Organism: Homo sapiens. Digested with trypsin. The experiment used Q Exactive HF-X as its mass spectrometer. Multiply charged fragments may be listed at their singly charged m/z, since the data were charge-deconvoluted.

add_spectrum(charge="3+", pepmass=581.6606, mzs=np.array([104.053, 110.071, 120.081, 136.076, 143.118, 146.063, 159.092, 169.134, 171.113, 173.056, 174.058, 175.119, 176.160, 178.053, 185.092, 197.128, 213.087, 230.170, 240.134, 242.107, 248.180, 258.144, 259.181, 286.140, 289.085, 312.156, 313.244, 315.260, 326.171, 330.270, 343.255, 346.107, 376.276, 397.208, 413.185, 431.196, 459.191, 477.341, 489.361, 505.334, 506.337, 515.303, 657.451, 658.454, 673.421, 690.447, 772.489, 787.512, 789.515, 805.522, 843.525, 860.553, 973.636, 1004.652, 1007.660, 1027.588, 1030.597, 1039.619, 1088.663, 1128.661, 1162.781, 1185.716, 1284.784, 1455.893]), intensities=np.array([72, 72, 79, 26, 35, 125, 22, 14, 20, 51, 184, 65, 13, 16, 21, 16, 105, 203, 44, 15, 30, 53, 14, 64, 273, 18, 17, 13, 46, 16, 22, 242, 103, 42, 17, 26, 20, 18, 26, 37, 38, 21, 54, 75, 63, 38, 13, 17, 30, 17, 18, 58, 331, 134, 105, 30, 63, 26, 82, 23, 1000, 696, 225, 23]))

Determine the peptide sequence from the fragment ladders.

The precursor ion (m/z 581.6606, charge 3+) has a neutral mass of 1741.960 Da.

Stepping through the y ions from the C-terminus, beginning from water plus a proton (19.018):
y1 175.119: +156.101 = R
y(n) 690.447: +515.328 = a gap of unknown composition
y(n) 789.515: +99.068 = V
y(n) 860.553: +71.038 = A
y(n) 973.636: +113.083 = L/I
y(n) 1088.663: +115.027 = D
y(n) 1185.716: +97.053 = P
y(n) 1284.784: +99.068 = V
MH+ - last y ion: 458.18 = a gap of unknown composition

b ladder (N-terminus first), start = proton (1.007):
b1 174.058: +173.051 = M with the terminal +42.01
b2 289.085: +115.027 = D
b3 346.107: +57.022 = G
b4 459.191: +113.084 = L/I

Result: (ac)-MDGLVPDLAV{515.328}R, incomplete where a mass is shown. L stands for leucine or isoleucine, which have the same mass.

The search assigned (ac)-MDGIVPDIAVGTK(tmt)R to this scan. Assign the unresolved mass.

GTK(tmt) accounts for the 515.328 gap (calc. 515.327).
The whole peptide comes to 1741.960 Da, against 1741.960 measured.

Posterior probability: 99%
Marked peaks:
immonium M: 104.05
int. GI-CO: 143.12
a1+: 146.06
int. VP-CO: 169.13
int. GI: 171.11
int. DG: 173.06
b1+: 174.06
y1+: 175.12
int. PD-CO: 185.09
int. VP: 197.13
int. PD: 213.09
tag ion: 230.17
int. VGT-H2O: 240.13
int. VGT: 258.14
int. DGI: 286.14
b2+: 289.09
int. VPD: 312.16
int. PDI: 326.17
b3+: 346.11
int. PDIA: 397.21
a4+: 431.20
b4+: 459.19
y4-NH3+: 673.42
y4+: 690.45
y5-NH3+: 772.49
y5+: 789.52
y6-NH3+: 843.53
y6+: 860.55
y7+: 973.64
y8+: 1088.66
y9+: 1185.72
y10+: 1284.78